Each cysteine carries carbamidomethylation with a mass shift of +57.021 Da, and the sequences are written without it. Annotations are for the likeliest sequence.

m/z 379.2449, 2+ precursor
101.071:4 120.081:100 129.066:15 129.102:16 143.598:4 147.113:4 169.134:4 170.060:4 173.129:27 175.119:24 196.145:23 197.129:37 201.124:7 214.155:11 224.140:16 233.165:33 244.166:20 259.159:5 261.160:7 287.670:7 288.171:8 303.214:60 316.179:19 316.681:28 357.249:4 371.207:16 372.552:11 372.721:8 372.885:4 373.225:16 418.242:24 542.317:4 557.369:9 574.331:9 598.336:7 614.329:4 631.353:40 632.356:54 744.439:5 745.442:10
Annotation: 147.11: y1+ +K, 244.17: y2+ +P, 357.25: y3+ +L, 557.37: y5+ +TV, 201.12: b2+ +SL, 129.10: y1-H2O+, 173.13: a2+
Likeliest peptide: SLTVLPK
Estimated confidence: 90%
Molecular formula: C35H64N8O10 | Calculated mass: 756.4745 Da | Precursor mass error: +0.9 ppm | Bonds covered: 4 of 6
Likely interfering peptide: QIFLGGVDKR/3 at m/z 378.22, with 175.12: y1+, 303.21: y2+, 418.24: y3+, 574.33: y5+, 631.35: y6+, 744.44: y7+

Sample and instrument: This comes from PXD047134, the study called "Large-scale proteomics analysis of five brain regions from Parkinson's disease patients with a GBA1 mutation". The origin of the sample is Homo sapiens. Sample conditions: material: brain tissue; clinical group: idiopathic Parkinson's disease. Digestion enzyme: trypsin. Acquisition: HCD on Q Exactive HF.